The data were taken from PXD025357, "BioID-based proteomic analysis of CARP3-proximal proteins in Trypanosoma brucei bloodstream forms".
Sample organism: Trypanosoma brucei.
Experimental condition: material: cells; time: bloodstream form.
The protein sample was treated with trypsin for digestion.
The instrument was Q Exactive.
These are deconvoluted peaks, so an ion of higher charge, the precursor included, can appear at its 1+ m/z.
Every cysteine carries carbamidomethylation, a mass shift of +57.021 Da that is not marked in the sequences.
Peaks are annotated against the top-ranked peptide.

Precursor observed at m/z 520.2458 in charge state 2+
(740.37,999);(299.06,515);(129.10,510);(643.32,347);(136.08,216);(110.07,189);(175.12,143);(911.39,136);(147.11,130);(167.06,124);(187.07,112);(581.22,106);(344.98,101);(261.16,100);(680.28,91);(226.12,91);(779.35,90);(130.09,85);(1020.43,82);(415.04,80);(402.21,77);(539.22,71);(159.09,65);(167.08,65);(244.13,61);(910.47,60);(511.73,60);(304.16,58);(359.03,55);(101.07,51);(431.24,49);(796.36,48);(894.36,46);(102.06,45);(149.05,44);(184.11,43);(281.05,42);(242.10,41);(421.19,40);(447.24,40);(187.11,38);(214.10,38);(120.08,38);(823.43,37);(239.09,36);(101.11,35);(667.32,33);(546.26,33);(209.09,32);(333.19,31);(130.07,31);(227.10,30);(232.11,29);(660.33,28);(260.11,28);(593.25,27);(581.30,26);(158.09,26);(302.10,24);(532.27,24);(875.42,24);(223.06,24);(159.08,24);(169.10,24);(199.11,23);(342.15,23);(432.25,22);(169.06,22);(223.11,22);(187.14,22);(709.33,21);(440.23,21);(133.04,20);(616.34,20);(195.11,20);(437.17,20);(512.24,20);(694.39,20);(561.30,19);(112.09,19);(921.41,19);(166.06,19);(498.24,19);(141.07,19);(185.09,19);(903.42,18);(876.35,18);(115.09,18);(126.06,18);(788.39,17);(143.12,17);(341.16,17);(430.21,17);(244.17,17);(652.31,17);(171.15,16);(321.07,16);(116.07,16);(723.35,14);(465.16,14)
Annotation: 147.11 is y1; 261.16 is y2; 447.24 is y3; 667.32 is y5; 796.36 is y6; 911.39 is y7; 244.13 is b2; 593.25 is b5; 779.35 is b6; 129.10 is y1-H2O; 130.09 is y1-NH3; 430.21 is y3-NH3; 894.36 is y7-NH3; 226.12 is b2-H2O; 227.10 is b2-NH3; 876.35 is b7-NH3; 101.11 is a1; 511.73 is precursor-NH3++; 102.06 is immonium E; 136.08 is immonium Y; 159.09 is immonium W
Sequences that fit:
- KDEGYWNK - almost certain
Chemical formula: C47H66N12O15; Calculated mass: 1038.4771 Da; Precursor error: -0.0 ppm; Matched intensity: 28%; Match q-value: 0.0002; Organism: Trypanosoma brucei; Precursor neutral mass: 1038.477 Da; Residues the ladder does not order: G4-Y5